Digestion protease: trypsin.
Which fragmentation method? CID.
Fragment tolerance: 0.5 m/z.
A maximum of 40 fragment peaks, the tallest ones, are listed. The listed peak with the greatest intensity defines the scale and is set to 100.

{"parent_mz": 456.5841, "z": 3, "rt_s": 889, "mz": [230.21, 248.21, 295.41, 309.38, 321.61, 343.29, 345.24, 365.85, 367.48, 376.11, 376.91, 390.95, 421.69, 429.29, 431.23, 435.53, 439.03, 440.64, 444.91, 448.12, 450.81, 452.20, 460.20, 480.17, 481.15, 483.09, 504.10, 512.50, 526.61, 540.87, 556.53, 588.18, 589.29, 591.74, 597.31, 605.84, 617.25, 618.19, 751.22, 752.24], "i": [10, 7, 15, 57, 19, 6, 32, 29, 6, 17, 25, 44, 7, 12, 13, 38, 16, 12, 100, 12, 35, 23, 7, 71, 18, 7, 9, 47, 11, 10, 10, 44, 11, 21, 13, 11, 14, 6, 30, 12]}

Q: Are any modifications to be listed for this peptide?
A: Yes. Reportable: a TMT 6/10/11-plex tag on the N-terminus.

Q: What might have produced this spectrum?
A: [TMT6plex]-LHHYQDGIR [0.99]

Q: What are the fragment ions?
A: 309.38 b3²⁺, 343.29 b1, 345.24 y3, 376.11 y6²⁺, 390.95 b4²⁺, 444.91 y7²⁺, 450.81 p-H2O³⁺, 452.20 a2, 460.20 y4, 480.17 b2, 481.15 b2 isotope, 512.50 b6²⁺, 540.87 b7²⁺, 588.18 y5, 597.31 b8²⁺, 617.25 b3, 618.19 b3 isotope, 751.22 y6, 752.24 y6 isotope

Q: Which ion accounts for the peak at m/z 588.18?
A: That peak, m/z 588.18, is y5: the last 5 residues (QDGIR), charge 1+.

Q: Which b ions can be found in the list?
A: b1, b2, b3, b4, b6, b7 and b8.

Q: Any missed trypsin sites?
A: None present.